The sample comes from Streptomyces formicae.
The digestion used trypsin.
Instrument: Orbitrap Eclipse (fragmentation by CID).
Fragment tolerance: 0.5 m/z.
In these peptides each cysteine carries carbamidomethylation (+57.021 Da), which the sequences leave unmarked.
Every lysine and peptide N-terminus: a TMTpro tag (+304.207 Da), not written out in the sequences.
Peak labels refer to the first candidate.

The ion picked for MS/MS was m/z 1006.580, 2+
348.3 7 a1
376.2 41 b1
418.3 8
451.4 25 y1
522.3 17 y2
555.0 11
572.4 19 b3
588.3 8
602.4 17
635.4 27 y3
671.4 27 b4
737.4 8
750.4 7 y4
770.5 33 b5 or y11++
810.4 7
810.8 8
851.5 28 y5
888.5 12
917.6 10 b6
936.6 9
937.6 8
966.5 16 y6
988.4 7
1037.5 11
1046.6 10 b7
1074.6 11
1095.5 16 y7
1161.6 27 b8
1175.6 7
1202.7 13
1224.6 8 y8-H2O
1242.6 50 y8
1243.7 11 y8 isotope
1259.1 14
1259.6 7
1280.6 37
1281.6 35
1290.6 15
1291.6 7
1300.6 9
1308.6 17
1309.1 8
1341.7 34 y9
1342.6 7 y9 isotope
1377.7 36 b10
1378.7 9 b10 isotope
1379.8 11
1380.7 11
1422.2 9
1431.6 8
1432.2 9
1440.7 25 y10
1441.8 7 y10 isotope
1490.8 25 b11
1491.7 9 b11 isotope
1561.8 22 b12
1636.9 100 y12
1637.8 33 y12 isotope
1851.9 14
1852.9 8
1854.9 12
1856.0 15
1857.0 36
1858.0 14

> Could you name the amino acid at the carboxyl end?
That is lysine (K).

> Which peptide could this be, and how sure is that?
APVVVFEDTDIAK
Confidence: 99%